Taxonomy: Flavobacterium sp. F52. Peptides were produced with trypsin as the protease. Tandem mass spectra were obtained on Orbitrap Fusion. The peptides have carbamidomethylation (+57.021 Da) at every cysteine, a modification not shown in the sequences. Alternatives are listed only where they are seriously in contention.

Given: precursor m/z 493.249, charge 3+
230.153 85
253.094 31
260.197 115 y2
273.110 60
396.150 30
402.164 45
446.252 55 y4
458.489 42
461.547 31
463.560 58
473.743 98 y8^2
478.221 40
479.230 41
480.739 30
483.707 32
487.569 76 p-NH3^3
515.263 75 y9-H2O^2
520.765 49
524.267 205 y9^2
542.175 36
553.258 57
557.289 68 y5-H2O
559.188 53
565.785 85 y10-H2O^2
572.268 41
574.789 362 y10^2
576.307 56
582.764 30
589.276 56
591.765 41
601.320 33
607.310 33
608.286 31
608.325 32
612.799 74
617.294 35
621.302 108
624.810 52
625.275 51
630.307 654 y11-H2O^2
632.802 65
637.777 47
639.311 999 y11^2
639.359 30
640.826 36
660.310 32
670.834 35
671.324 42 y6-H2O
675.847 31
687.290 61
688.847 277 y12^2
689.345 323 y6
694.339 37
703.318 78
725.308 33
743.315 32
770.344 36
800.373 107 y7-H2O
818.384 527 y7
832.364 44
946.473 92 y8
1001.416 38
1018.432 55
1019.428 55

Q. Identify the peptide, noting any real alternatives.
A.
1. TVETTKENEGEIK [99%]

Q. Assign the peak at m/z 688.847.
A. m/z 688.847 corresponds to y12^2, i.e. the last 12 residues (VETTKENEGEIK), charge 2+.